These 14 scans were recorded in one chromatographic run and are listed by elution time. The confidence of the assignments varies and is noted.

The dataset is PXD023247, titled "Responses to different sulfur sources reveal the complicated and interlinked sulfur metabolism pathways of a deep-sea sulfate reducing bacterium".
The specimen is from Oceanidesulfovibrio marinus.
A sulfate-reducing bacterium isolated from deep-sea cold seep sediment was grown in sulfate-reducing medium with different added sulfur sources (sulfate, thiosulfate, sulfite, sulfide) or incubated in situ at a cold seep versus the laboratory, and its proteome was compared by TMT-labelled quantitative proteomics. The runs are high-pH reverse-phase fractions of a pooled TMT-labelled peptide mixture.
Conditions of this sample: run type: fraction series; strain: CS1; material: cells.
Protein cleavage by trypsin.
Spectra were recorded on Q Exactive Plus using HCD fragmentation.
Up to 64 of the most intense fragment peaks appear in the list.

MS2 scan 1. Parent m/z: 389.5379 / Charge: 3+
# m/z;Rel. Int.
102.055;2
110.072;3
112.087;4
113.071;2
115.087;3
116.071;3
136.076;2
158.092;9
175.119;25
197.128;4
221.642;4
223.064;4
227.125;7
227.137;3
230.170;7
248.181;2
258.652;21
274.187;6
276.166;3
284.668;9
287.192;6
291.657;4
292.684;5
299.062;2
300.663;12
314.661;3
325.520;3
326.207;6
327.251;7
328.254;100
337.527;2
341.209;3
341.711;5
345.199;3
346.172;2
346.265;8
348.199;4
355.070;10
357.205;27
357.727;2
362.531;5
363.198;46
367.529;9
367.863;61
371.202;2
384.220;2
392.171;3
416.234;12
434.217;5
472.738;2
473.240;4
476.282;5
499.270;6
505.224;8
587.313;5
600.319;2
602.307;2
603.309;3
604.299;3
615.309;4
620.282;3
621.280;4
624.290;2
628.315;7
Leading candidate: unknown

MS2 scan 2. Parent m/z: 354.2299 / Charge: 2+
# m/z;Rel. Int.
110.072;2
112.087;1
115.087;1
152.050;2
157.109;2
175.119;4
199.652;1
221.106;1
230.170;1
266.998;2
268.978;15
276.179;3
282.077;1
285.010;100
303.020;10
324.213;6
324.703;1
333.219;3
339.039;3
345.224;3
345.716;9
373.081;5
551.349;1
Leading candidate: no confident match

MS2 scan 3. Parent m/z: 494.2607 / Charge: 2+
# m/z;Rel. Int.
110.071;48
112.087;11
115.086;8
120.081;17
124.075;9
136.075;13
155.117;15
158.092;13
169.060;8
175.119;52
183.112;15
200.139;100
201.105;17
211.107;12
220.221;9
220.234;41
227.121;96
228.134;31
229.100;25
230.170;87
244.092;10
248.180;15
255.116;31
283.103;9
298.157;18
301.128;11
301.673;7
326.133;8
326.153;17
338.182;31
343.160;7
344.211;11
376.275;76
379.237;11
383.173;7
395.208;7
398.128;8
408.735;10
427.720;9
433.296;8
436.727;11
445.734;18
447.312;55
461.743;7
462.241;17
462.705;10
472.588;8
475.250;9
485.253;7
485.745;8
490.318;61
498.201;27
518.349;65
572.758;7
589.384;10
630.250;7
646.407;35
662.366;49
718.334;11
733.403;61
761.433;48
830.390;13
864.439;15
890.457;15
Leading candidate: no confident match

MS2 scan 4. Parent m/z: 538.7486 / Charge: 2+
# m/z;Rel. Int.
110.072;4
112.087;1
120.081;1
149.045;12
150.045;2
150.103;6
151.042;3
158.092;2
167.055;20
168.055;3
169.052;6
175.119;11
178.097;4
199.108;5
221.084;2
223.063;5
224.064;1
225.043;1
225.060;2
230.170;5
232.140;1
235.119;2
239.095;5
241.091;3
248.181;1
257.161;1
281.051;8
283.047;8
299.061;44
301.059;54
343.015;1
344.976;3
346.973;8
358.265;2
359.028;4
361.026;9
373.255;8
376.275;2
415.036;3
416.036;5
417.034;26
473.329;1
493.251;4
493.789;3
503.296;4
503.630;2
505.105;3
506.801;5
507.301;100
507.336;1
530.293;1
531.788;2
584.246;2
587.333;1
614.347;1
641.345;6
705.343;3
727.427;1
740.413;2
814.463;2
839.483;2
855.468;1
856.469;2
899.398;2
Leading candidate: no reliable match

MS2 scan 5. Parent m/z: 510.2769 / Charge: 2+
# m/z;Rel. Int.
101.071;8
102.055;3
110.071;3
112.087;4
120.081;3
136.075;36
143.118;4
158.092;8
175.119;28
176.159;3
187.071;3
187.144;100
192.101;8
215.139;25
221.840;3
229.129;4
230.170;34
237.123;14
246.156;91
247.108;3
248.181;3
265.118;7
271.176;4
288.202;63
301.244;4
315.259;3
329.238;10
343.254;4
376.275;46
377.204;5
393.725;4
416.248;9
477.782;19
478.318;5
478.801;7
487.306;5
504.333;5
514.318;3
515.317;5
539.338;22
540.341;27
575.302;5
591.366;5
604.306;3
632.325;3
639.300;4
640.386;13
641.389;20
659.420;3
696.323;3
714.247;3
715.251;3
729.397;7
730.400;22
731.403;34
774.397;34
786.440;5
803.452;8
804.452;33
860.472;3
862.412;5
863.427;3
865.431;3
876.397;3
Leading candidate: [TMT6plex]-WVGSDAR [60%] or another sequence or form [40%]
Matched peaks:
- 175.12: y1
- 246.16: y2
- 604.31: y6
- 416.25: b1
- 515.32: b2
- 774.40: b5
- 158.09: y1-NH3
- 229.13: y2-NH3
- 112.09: imm. R-NH3
- 230.17: tag ion

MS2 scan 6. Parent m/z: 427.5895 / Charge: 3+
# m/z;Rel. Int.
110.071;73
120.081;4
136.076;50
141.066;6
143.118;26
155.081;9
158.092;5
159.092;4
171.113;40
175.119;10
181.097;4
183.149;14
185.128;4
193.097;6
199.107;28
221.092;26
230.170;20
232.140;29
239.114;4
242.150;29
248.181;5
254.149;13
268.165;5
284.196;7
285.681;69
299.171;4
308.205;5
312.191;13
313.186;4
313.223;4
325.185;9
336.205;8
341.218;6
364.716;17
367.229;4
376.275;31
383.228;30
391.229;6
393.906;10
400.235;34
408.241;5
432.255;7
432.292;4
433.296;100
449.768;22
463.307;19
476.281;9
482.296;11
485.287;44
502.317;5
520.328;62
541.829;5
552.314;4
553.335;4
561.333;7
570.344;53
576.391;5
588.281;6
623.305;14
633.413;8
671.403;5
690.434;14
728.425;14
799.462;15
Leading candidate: unknown

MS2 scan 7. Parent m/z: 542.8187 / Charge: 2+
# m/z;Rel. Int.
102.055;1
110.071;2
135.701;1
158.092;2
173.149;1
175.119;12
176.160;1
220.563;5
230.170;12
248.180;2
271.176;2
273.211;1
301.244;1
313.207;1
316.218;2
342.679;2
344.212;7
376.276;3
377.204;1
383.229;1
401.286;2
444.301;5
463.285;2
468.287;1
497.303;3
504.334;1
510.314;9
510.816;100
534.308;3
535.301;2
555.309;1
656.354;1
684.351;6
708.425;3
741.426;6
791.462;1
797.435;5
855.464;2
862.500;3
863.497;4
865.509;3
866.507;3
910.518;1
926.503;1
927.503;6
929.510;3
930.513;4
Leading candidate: [TMT6plex]-NPNELIR [80%] or another sequence or form [20%]
Matched peaks:
- 175.12: y1
- 401.29: y3
- 741.43: y6
- 344.21: b1
- 555.31: b3
- 684.35: b4
- 797.44: b5
- 910.52: b6
- 158.09: y1-NH3
- 271.18: y2-NH3
- 316.22: a1
- 656.35: a4
- 534.31: p-NH3²⁺
- 102.06: imm. E
- 230.17: tag ion

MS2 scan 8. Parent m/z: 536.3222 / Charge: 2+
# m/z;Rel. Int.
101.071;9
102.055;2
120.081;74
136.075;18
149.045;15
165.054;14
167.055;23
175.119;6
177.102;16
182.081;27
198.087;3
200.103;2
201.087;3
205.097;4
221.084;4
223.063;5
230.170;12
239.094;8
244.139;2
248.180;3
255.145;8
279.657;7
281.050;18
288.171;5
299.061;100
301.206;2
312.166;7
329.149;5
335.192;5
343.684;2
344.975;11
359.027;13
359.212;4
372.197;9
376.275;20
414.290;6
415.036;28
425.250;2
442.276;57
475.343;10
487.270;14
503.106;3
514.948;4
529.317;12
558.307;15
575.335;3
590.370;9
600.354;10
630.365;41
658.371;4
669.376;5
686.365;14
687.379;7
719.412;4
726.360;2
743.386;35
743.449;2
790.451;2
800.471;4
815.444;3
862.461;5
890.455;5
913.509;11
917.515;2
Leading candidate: [TMT6plex]-AESLGIPR [55%] or another sequence or form [45%]
Matched peaks:
- 175.12: y1
- 442.28: y4
- 301.21: b1
- 630.37: b4
- 687.38: b5
- 800.47: b6
- 255.15: y2-NH3
- 425.25: y4-NH3
- 669.38: b5-H2O
- 102.06: imm. E
- 230.17: tag ion

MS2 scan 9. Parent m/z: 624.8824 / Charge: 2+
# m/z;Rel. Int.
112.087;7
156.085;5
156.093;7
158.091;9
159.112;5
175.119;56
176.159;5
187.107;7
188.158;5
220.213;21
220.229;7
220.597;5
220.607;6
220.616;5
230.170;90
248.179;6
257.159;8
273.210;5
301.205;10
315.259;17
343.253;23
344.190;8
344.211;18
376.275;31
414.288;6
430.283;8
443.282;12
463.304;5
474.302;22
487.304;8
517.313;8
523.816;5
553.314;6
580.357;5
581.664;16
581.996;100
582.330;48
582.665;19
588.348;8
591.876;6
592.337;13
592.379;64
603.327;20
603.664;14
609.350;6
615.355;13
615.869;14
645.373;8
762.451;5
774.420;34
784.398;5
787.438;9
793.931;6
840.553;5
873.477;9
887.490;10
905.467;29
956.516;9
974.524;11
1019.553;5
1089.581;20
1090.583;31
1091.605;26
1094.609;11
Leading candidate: unidentified

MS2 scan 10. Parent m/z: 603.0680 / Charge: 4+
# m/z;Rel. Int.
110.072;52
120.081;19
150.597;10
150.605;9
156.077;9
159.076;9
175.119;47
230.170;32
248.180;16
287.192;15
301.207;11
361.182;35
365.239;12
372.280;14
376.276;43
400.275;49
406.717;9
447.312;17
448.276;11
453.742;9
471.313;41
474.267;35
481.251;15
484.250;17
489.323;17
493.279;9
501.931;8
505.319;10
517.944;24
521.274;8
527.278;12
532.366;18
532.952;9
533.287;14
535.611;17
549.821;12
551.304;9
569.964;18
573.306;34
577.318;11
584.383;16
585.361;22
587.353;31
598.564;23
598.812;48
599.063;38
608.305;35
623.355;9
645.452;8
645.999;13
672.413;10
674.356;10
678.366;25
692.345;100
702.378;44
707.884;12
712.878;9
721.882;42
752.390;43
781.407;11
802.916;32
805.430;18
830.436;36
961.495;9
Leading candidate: none found

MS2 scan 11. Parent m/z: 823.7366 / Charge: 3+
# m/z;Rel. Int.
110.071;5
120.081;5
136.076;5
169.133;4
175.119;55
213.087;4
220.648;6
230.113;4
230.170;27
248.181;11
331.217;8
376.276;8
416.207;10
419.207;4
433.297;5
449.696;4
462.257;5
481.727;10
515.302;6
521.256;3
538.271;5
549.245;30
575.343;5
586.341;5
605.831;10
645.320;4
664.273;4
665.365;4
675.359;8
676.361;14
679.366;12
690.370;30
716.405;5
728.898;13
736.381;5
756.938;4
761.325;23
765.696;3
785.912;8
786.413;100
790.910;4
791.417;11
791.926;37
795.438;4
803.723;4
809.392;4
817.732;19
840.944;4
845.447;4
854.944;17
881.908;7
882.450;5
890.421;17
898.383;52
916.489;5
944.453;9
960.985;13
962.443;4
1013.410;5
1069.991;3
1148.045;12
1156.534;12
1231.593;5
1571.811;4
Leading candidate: no confident match

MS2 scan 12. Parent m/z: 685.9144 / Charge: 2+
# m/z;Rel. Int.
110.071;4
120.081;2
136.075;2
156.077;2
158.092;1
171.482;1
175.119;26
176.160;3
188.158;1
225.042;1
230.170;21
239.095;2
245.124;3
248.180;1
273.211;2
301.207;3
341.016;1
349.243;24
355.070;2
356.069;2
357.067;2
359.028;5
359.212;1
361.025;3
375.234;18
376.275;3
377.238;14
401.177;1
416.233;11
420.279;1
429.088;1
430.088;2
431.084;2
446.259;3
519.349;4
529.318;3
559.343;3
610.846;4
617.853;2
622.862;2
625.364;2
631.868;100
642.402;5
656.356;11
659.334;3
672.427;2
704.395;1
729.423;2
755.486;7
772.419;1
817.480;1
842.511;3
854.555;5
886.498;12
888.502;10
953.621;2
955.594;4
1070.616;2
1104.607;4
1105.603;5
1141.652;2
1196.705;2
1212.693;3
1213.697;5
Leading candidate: no reliable match

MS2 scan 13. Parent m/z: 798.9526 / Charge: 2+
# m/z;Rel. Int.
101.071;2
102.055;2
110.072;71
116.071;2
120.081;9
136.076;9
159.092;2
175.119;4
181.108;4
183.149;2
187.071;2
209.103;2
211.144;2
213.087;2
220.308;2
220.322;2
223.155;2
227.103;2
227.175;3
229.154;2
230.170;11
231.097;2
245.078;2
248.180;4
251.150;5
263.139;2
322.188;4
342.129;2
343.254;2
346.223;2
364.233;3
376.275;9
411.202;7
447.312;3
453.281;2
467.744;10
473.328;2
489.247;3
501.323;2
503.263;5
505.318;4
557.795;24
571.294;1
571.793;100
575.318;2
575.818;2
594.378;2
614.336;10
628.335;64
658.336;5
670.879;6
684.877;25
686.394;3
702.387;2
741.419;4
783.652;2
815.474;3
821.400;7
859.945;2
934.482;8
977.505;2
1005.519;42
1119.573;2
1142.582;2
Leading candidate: [TMT6plex]-GNQEYLAHLILP [95%]
Matched peaks:
- 116.07: y1
- 229.15: y2
- 658.34: b4
- 821.40: b5
- 934.48: b6
- 1005.52: b7
- 1142.58: b8
- 571.79: b8²⁺
- 628.34: b9²⁺
- 684.88: b10²⁺
- 741.42: b11²⁺
- 211.14: y2-H2O
- 181.11: internal AH-CO
- 209.10: internal AH
- 223.16: internal HL-CO
- 227.18: internal LI
- 251.15: internal HL
- 322.19: internal LAH
- 364.23: internal HLI
- 101.07: imm. Q
- 102.06: imm. E
- 110.07: imm. H
- 136.08: imm. Y
- 230.17: tag ion

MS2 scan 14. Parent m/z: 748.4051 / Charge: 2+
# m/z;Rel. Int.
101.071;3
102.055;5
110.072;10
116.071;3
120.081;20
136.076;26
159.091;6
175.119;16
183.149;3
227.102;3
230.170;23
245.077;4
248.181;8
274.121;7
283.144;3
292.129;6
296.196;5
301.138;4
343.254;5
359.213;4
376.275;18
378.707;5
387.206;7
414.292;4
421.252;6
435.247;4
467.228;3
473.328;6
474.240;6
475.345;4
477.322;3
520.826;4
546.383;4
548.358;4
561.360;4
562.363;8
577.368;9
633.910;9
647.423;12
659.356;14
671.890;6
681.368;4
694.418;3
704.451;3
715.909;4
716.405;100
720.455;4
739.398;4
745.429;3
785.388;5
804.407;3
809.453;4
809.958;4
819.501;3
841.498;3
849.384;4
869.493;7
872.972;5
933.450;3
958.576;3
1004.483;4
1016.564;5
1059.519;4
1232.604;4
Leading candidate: [TMT6plex]-EDLM[Oxidation]DLVFLR [40%] or another sequence or form [60%]
Matched peaks:
- 175.12: y1
- 647.42: y5
- 359.21: b1
- 474.24: b2
- 849.38: b5
- 745.43: y6-NH3
- 958.58: y8-CH4SO
- 785.39: b5-CH4SO
- 716.41: p-CH4SO²⁺
- 739.40: p-H2O²⁺
- 102.06: imm. E
- 120.08: imm. F
- 230.17: tag ion